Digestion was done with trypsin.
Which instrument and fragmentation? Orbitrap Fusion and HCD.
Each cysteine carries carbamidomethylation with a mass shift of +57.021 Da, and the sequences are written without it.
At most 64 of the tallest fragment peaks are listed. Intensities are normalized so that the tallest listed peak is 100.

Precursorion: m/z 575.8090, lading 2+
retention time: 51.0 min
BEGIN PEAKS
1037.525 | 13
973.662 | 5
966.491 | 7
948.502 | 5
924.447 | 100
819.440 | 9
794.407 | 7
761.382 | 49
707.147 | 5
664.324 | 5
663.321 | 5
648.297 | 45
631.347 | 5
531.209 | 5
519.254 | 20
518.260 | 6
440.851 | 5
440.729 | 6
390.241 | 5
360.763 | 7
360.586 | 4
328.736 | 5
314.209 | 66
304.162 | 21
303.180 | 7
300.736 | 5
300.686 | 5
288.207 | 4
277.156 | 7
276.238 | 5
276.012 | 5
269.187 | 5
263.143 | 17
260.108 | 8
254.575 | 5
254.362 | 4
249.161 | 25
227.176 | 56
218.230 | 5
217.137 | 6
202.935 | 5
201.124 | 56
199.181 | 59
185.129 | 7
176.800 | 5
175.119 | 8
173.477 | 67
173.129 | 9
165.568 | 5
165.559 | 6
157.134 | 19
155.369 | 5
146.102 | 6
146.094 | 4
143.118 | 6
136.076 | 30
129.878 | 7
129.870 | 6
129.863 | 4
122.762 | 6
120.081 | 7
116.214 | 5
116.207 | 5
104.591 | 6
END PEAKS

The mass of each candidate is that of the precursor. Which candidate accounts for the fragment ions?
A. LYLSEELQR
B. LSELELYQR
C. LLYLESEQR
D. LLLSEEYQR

Answer: C
Matched b and y ions stand at 6 for A, 4 for B, 9 for C and 5 for D.

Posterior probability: 99%
Peak annotations: 136.076: Y immonium, 175.119: y1, 199.181: a2, 227.176: b2, 249.161: int(LY-28), 277.156: int(LY), 303.180: y2, 390.241: b3, 519.254: y4, 648.297: y5, 761.382: y6, 924.447: y7, 1037.525: y8